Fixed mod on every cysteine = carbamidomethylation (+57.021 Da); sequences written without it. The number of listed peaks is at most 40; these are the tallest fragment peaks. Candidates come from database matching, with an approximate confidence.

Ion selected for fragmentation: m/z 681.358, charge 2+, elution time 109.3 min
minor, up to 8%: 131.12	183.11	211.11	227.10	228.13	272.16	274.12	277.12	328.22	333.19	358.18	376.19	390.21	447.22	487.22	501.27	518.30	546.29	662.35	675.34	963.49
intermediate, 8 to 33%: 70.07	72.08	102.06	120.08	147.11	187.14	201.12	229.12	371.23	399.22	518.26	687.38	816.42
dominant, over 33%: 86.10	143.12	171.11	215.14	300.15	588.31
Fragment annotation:
b2: 171.11
b3: 300.15
a2: 143.12
y5: 588.31
imm(L/I): 86.10
b4: 399.22
y6: 687.38
int(EV): 229.12
imm(E): 102.06
int(EV-CO): 201.12
imm(V): 72.08
imm(F): 120.08
a4: 371.23
y7: 816.42
y1: 147.11
imm(P): 70.07
y8: 963.49
int(FE): 277.12
int(EVF): 376.19
y3: 390.21
a5: 518.30
int(EV-H2O): 211.11
a3: 272.16
int(EVF-H2O): 358.18
b5: 546.29
y2: 333.19
b6: 675.34
Leading candidate: GLEVFEVPTGWK (confidence 99%)
Elemental formula: C65H96N14O18; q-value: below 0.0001; Organism: Cryptococcus neoformans; Order taken from the database: G1-L2, P8-T9

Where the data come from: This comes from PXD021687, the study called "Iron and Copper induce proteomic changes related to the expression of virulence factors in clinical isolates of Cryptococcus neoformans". The biological source of the sample is Cryptococcus neoformans VNI. Conditions of this sample: strain: clinical isolate 2807 (VNI); material: cytoplasmic protein extract of yeast cells; medium: minimal medium. The protease used was trypsin. What were the spectra measured on? Q Exactive HF.